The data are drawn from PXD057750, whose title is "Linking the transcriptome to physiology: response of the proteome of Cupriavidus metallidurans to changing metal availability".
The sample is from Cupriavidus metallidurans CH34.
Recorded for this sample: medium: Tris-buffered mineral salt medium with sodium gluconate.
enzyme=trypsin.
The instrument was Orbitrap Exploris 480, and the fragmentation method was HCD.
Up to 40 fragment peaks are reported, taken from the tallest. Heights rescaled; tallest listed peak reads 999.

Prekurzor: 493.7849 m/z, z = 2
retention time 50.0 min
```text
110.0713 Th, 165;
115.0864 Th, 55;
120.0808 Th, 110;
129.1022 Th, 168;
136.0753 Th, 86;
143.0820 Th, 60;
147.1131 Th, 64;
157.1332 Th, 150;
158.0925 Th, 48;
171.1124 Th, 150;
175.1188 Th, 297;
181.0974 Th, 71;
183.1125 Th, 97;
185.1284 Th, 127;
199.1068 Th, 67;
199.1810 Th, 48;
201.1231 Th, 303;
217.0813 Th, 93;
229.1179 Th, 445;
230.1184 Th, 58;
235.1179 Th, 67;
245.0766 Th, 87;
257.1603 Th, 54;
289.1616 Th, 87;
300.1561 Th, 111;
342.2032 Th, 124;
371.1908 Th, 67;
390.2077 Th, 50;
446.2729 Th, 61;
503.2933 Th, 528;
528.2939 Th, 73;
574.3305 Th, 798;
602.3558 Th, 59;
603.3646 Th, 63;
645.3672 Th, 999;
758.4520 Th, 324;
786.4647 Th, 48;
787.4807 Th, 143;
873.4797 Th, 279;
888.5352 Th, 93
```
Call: LDIAAGTAVR (99%)
Modified residues: none
Calculated mass: 985.5556 Da
Share of listed intensity explained: 73%
Bond coverage: 7 of 9
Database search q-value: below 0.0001
Protein match: Urease subunit beta (ureB, Q1LPT0)
Residues: 61-70
Organism: Cupriavidus metallidurans
Observed mass: 985.555 Da
Interpreted peaks:
```text
110.0713 Th, 165 n/a;
115.0864 Th, 55 internal AA-CO;
120.0808 Th, 110 n/a;
129.1022 Th, 168 n/a;
136.0753 Th, 86 n/a;
143.0820 Th, 60 internal AA;
147.1131 Th, 64 n/a;
157.1332 Th, 150 internal IA-CO;
158.0925 Th, 48 y1-NH3;
171.1124 Th, 150 internal AV;
175.1188 Th, 297 y1;
181.0974 Th, 71 n/a;
183.1125 Th, 97 n/a;
185.1284 Th, 127 internal IA;
199.1068 Th, 67 n/a;
199.1810 Th, 48 n/a;
201.1231 Th, 303 a2;
217.0813 Th, 93 n/a;
229.1179 Th, 445 b2;
230.1184 Th, 58 n/a;
235.1179 Th, 67 n/a;
245.0766 Th, 87 n/a;
257.1603 Th, 54 y2-NH3;
289.1616 Th, 87 n/a;
300.1561 Th, 111 internal DIA;
342.2032 Th, 124 b3;
371.1908 Th, 67 internal DIAA;
390.2077 Th, 50 n/a;
446.2729 Th, 61 y4;
503.2933 Th, 528 y5;
528.2939 Th, 73 n/a;
574.3305 Th, 798 y6;
602.3558 Th, 59 n/a;
603.3646 Th, 63 n/a;
645.3672 Th, 999 y7;
758.4520 Th, 324 y8;
786.4647 Th, 48 n/a;
787.4807 Th, 143 n/a;
873.4797 Th, 279 y9;
888.5352 Th, 93 n/a
```